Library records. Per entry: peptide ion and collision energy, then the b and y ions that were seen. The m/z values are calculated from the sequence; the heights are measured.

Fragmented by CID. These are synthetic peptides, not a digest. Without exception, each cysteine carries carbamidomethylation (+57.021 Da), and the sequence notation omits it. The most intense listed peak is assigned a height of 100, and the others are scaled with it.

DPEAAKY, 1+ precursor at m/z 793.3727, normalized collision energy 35
310.176 3 y2
342.130 2 b3
381.213 2 y3
413.167 8 b4
452.250 5 y4
484.204 28 b5
581.293 3 y5
612.299 8 b6
678.346 100 y6

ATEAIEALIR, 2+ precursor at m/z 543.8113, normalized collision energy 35
173.092 5 b2
175.119 7 y1
288.203 67 y2
302.135 7 b3
357.729 4 y6²⁺
373.172 32 b4
401.287 34 y3
457.769 44 y8²⁺
472.324 46 y4
486.256 61 b5
508.293 36 y9²⁺
601.367 100 y5
615.298 21 b6
686.336 26 b7
714.451 43 y6
785.488 37 y7
799.420 58 b8
912.504 20 b9
914.531 26 y8

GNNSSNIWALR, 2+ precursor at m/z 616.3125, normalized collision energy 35
175.119 4 y1
286.115 3 b3
288.203 16 y2
359.240 49 y3
373.147 10 b4
460.179 3 b5
530.780 26 y9²⁺
545.319 100 y4
574.222 4 b6
587.802 4 y10²⁺
658.404 18 y5
687.306 17 b7
772.446 21 y6
859.478 41 y7
873.385 13 b8
944.422 7 b9
946.510 21 y8
1057.506 18 b10
1060.553 9 y9

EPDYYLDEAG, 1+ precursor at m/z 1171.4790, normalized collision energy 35
504.230 1 y5
667.293 6 y6
668.256 10 b5
781.340 15 b6
830.357 4 y7
896.367 18 b7
1025.410 52 b8
1042.436 2 y9
1096.447 100 b9

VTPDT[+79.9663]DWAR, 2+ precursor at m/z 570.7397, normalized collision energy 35
201.123 4 b2
422.155 1 y6²⁺
432.235 1 y3
470.682 100 y7²⁺
521.206 22 y8²⁺
547.262 1 y4
940.356 13 y7

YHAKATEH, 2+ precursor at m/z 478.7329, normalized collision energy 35
156.077 20 y1
285.119 6 y2
301.130 97 b2
328.672 2 y6²⁺
372.167 20 b3
386.167 9 y3
397.201 47 y7²⁺
401.198 3 b7²⁺
457.204 30 y4
500.262 4 b4
571.299 4 b5
585.299 22 y5
656.336 100 y6
672.346 5 b6
793.395 1 y7
801.389 29 b7

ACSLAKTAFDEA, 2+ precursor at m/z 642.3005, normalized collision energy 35
219.098 9 y2
232.075 16 b2
316.165 6 b6²⁺
319.107 7 b3
334.124 13 y3
366.689 2 b7²⁺
391.190 2 y7²⁺
426.709 4 y8²⁺
432.191 11 b4
475.742 7 b9²⁺
481.193 33 y4
483.251 10 y9²⁺
503.228 34 b5
526.767 20 y10²⁺
533.255 35 b10²⁺
552.230 13 y5
597.777 100 b11²⁺
606.782 26 y11²⁺
631.323 24 b6
653.278 9 y6
732.371 17 b7
781.373 40 y7
803.408 55 b8
852.410 56 y8
950.476 60 b9
965.494 15 y9
1052.526 66 y10
1065.503 38 b10

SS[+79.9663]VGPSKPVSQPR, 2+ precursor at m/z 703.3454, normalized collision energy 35
255.038 2 b2
272.172 7 y2
354.106 2 b3
400.230 1 y3
406.243 5 y7²⁺
411.128 3 b4
460.218 3 b9²⁺
487.262 6 y4
498.285 20 y9²⁺
508.180 1 b5
526.796 100 y10²⁺
576.330 34 y11²⁺
586.331 3 y5
595.212 2 b6
616.290 2 b12²⁺
683.383 85 y6
811.478 7 y7
898.510 2 y8
919.428 3 b9
995.563 11 y9
1052.585 9 y10
1134.519 6 b11

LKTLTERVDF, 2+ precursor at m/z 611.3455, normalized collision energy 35
242.186 22 b2
281.113 10 y2
343.234 7 b3
343.708 3 b6²⁺
380.182 1 y3
421.758 3 b7²⁺
456.318 11 b4
471.293 10 b8²⁺
490.756 2 y8²⁺
528.806 87 b9²⁺
536.283 14 y4
554.803 23 y9²⁺
557.366 7 b5
665.325 12 y5
686.408 4 b6
766.373 34 y6
842.509 7 b7
879.457 34 y7
941.578 7 b8
980.505 100 y8
1056.605 6 b9